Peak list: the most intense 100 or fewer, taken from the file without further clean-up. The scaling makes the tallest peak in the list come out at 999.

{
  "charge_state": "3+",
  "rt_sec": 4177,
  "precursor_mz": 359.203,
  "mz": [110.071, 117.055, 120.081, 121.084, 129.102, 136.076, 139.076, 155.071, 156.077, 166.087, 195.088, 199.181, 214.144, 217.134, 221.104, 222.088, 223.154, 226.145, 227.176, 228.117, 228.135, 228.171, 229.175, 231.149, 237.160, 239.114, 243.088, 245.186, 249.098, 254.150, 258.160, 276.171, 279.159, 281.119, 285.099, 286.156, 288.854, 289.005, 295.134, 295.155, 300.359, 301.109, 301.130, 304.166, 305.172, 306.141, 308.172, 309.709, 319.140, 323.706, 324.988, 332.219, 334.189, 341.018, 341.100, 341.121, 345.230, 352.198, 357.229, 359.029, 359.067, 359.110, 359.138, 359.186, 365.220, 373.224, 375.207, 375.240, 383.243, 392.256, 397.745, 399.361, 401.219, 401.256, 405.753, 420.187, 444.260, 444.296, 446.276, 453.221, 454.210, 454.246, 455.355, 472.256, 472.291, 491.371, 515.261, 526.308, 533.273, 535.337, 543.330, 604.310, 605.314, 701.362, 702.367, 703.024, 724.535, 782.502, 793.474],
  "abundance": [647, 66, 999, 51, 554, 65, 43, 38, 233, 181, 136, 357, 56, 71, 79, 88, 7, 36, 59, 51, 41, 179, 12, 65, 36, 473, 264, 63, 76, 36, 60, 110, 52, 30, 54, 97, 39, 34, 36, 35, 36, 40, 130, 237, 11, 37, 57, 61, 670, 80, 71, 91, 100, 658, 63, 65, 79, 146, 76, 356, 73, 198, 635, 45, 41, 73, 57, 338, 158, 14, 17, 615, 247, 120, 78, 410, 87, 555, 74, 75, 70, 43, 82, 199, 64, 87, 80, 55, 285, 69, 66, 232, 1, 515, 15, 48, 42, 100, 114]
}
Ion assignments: 319.140 y2 +HY, 420.187 y3 +T, 533.273 y4 +L, 604.310 y5 +A, 701.362 y6 +P, 228.171 b2 +VK, 375.240 b3 +F, 472.291 b4 +P, 543.330 b5 +A, 301.130 y2-H2O, 515.261 y4-H2O, 357.229 b3-H2O, 228.135 b4-NH3(2+), 526.308 b5-NH3, 444.296 a4, 334.189 internal-LTH-H2O, 352.198 internal-LTH, 373.224 internal-KFP, 444.260 internal-KFPA, 110.071 Imm-H, 120.081 Imm-F, 136.076 Imm-Y, 121.084 Imm-F isotope, 229.175 b2 isotope, 605.314 y5 isotope, 702.367 y6 isotope
Leading candidate: VKFPALTHY (very high)
Modified residues: none
Molecular formula: C53H78N12O12
Theoretical neutral mass: 1074.5862 Da
Intensity explained: 40%
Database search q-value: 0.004
Protein match: Mineralization regulator ANKH (ANKH, Q9HCJ1)
Protein positions: 2-10
Neutral mass: 1074.587 Da
Residues whose order the peaks leave open: V1-K2, H8-Y9

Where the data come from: The sample was obtained from Homo sapiens. Experimental condition: material: primary tumor tissue (colon); clinical group: colorectal adenocarcinoma; extract: HLA class I peptides (W6/32 immunoprecipitation). Digestion enzyme: none used. MS used: Orbitrap Ascend.